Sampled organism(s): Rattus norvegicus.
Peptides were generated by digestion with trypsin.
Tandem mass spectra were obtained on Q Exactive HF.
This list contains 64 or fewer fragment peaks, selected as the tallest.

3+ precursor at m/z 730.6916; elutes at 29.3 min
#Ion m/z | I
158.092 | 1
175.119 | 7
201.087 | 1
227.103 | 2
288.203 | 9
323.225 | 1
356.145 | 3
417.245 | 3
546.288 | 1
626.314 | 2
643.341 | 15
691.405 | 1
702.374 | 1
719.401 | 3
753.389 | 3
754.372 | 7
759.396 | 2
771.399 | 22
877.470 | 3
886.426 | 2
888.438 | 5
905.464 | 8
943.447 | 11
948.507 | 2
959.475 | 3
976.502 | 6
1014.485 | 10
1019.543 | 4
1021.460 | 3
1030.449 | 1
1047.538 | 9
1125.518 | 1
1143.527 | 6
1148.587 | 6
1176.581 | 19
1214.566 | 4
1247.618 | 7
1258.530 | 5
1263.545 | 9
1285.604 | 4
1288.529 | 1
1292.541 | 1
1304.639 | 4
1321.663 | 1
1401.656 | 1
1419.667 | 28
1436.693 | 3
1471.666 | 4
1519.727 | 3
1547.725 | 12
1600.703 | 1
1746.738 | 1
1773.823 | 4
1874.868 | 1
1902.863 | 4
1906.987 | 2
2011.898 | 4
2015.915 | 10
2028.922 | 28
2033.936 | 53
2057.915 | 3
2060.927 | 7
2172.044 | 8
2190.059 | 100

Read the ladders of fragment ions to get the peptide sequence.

Taking the precursor at m/z 730.6916 with its charge of 3+, we get a neutral mass of 2189.053 Da.

y series, reading in from the C-terminus, initial value water plus a proton (19.018):
y1 175.119: +156.101 = R
y2 288.203: +113.084 = L/I
y3 417.245: +129.042 = E
y4 546.288: +129.043 = E
y5 643.341: +97.053 = P
y6 771.399: +128.058 = Q
y7 886.426: +115.027 = D
y8 943.447: +57.021 = G
y9 1014.485: +71.038 = A
y10 1143.527: +129.042 = E
y11 1214.566: +71.039 = A
y12 1285.604: +71.038 = A
y(n) 1471.666: +186.062 = a mass that would fit W, or A + D, or E + G
y(n) 1600.703: +129.037 = E
Taking the last y ion from MH+ leaves 589.36 = a mass that would fit E + R, or V + W, after taking off the terminal +304.21

b ions: N-terminus first, starting mass one proton (1.007):
b(n) 719.401: +718.394 = unidentified residues
b(n) 905.464: +186.063 = a mass that would fit W, or A + D, or E + G
b(n) 976.502: +71.038 = A
b(n) 1047.538: +71.036 = A
b(n) 1176.581: +129.043 = E
b(n) 1247.618: +71.037 = A
b(n) 1304.639: +57.021 = G
b(n) 1419.667: +115.028 = D
b(n) 1547.725: +128.058 = Q
b(n) 1773.823: +226.098 = a mass that would fit E + P
b(n) 1902.863: +129.040 = E
MH+ less water exceeds the last b ion by 269.19, corresponding to a mass that would fit L/I + R

From these steps alone: {589.36}E{186.063}AAEAGDQPEELR. Leu and Ile weigh the same, so both are written L.

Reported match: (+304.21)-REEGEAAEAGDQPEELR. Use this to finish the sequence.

589.36 = (+304.21)-RE (calculated 589.351)
186.063 = GE (calculated 186.064)
Whole peptide: calculated 2189.052 Da, measured 2189.053.

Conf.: 0.99
Labelled peaks:
  158.092 y1-NH3
  175.119 y1
  201.087 int(EA)
  227.103 int(PE)
  288.203 y2
  356.145 int(PEE)
  417.245 y3
  546.288 y4
  626.314 y5-NH3
  643.341 y5
  691.405 a3
  702.374 b3-NH3
  719.401 b3
  753.389 y6-H2O
  754.372 y6-NH3
  759.396 b4-NH3
  771.399 y6
  877.470 a5
  886.426 y7
  888.438 b5-NH3
  905.464 b5
  943.447 y8
  948.507 a6
  959.475 b6-NH3
  976.502 b6
  1014.485 y9
  1019.543 a7
  1047.538 b7
  1125.518 y10-H2O
  1143.527 y10
  1148.587 a8
  1176.581 b8
  1214.566 y11
  1247.618 b9
  1285.604 y12
  1304.639 b10
  1401.656 b11-H2O
  1419.667 b11
  1471.666 y14
  1519.727 a12
  1547.725 b12
  1600.703 y15
  1773.823 b14
  1874.868 a15
  1902.863 b15
  2190.059 prec